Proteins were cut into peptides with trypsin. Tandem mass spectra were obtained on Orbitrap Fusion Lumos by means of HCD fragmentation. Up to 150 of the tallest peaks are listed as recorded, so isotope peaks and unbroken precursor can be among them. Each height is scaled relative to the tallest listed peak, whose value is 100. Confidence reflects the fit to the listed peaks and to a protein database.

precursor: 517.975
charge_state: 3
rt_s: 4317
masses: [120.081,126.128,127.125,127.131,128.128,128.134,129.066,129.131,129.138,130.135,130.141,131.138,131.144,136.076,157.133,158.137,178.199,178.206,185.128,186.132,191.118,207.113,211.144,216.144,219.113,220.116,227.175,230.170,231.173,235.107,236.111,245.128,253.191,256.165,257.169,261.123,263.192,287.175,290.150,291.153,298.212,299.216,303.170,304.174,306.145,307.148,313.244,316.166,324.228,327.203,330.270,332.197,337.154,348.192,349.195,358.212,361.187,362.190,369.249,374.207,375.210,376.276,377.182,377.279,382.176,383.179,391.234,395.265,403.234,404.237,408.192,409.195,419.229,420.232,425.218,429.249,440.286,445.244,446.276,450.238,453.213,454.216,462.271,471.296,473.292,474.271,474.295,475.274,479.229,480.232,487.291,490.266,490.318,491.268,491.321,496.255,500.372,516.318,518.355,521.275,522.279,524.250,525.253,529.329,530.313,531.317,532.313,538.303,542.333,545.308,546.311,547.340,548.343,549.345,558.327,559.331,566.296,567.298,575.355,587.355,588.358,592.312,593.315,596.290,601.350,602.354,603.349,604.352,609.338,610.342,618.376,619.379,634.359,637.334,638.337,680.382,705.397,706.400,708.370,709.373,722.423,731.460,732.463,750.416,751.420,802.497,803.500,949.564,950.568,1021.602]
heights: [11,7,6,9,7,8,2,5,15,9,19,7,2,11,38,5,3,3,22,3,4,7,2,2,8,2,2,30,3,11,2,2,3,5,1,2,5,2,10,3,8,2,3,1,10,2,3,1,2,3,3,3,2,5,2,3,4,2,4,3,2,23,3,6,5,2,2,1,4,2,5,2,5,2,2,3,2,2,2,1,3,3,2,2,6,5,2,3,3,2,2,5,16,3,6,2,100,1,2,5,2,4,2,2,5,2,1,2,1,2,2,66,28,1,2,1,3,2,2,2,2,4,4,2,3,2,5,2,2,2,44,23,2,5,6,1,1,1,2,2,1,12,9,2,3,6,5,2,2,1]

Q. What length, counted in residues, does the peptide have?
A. It contains 13 residues.

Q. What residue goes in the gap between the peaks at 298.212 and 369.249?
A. A gap of 71.037 fits alanine (A), residue mass 71.037.

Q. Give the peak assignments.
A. y_3 547.34, y_4 618.38, a_2 157.13, whole tag 230.17, y_3 13C 548.34, y_1 376.28, y_4 13C 619.38, b_2 185.13, reporter ion 130.14, y_2 490.32, reporter ion 129.14, y_5 731.46, internal AY 235.11, imm(F) 120.08, imm(Y) 136.08, internal AYA 306.15, internal AFA 290.15, reporter ion 127.13, reporter ion 130.14, y_5 13C 732.46, b_3 298.21, reporter ion 128.13, internal AF 219.11, internal AY-CO 207.11, reporter ion 126.13, reporter ion 131.14, reporter ion 128.13, reporter ion 127.13, y_2 13C 491.32, y_2-NH3 473.29, y_6 802.50, y_1 13C 377.28, y_6 13C 803.50, y_3-NH3 530.31, reporter ion 129.13, internal LAYA 419.23, internal LAY 348.19, internal ALA 256.17, internal YAF 382.18, b_6 603.35, a_2 13C 158.14, internal AFAL 403.23, b_4 369.25, internal AF-CO 191.12, whole tag 13C 231.17, internal AYAF 453.21, internal FAL 332.20, y_4-NH3 601.35, internal AFA 13C 291.15, b_2 13C 186.13, b_7 750.42, y_2-NH3 13C 474.30, internal AY 13C 236.11, b_3 13C 299.22, internal AG 129.07, b_6 13C 604.35, y_3-NH3 13C 531.32, internal YAF 13C 383.18, internal AYA 13C 307.15, y_4-NH3 13C 602.35, internal LAY 13C 349.20, internal AF 13C 220.12, a_6 575.36, internal LAYA 13C 420.23, y_7 949.56, internal AFAL 13C 404.24, y_3-H2O 529.33, reporter ion 131.14, internal LL 227.18, a_7 722.42, internal ALA 13C 257.17, y_3 13C2 549.35, b_5 532.31

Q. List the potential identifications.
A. ALLAYAFALAGNK(+229.16)
Confidence: almost certain

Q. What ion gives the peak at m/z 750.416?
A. m/z 750.416, ion b_7, the first 7 residues (ALLAYAF), charge 1+.

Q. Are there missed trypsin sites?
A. No missed sites.